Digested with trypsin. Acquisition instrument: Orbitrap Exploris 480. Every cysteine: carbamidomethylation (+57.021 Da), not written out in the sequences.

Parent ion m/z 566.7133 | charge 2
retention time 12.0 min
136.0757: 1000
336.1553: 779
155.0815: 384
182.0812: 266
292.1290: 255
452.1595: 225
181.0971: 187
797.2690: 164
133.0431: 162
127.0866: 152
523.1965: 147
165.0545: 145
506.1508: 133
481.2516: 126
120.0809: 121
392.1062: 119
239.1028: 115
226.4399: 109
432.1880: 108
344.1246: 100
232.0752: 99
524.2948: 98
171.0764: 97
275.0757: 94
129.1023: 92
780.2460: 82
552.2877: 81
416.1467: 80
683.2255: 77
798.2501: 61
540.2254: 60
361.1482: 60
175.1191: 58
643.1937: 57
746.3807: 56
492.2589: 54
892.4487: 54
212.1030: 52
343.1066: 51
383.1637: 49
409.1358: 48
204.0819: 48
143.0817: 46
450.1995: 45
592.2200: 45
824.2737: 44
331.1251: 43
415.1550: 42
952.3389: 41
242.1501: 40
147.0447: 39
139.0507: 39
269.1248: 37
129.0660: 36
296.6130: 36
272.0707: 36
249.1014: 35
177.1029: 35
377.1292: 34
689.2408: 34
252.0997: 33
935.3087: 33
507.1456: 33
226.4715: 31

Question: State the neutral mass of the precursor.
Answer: The m/z less the proton mass (1.00728), all multiplied by 2, is 1131.412 Da.

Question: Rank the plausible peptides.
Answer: YQCACNPGY [near certain]

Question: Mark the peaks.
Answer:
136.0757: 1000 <imm Y>
336.1553: 779 <y3>
155.0815: 384 <internal PG>
182.0812: 266 <y1>
292.1290: 255 <b2>
452.1595: 225 <b3>
181.0971: 187 <?>
797.2690: 164 <b6>
133.0431: 162 <imm C(cam)>
127.0866: 152 <internal PG-CO>
523.1965: 147 <b4>
165.0545: 145 <?>
506.1508: 133 <internal CACN>
481.2516: 126 <?>
120.0809: 121 <?>
392.1062: 119 <internal CAC>
239.1028: 115 <y2>
226.4399: 109 <?>
432.1880: 108 <y4-H2O>
344.1246: 100 <?>
232.0752: 99 <internal CA>
524.2948: 98 <?>
171.0764: 97 <?>
275.0757: 94 <?>
129.1023: 92 <?>
780.2460: 82 <b6-NH3>
552.2877: 81 <?>
416.1467: 80 <?>
683.2255: 77 <b5>
798.2501: 61 <?>
540.2254: 60 <?>
361.1482: 60 <?>
175.1191: 58 <?>
643.1937: 57 <?>
746.3807: 56 <?>
492.2589: 54 <?>
892.4487: 54 <?>
212.1030: 52 <internal NP>
343.1066: 51 <?>
383.1637: 49 <?>
409.1358: 48 <?>
204.0819: 48 <internal CA-CO>
143.0817: 46 <?>
450.1995: 45 <y4>
592.2200: 45 <?>
824.2737: 44 <y7-NH3>
331.1251: 43 <?>
415.1550: 42 <?>
952.3389: 41 <?>
242.1501: 40 <?>
147.0447: 39 <?>
139.0507: 39 <?>
269.1248: 37 <internal NPG>
129.0660: 36 <?>
296.6130: 36 <?>
272.0707: 36 <?>
249.1014: 35 <?>
177.1029: 35 <?>
377.1292: 34 <?>
689.2408: 34 <?>
252.0997: 33 <?>
935.3087: 33 <?>
507.1456: 33 <?>
226.4715: 31 <?>

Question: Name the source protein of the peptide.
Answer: Fibrillin-1 (FBN1, P35555), residues 1178 to 1186.

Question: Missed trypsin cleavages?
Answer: Missed sites: 0.

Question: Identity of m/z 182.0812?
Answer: Assignment for m/z 182.0812: y1, i.e. the last residue (Y), charge 1+.

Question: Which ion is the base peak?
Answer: The ion imm Y gives the peak at m/z 136.0757; it corresponds to the immonium ion of tyrosine.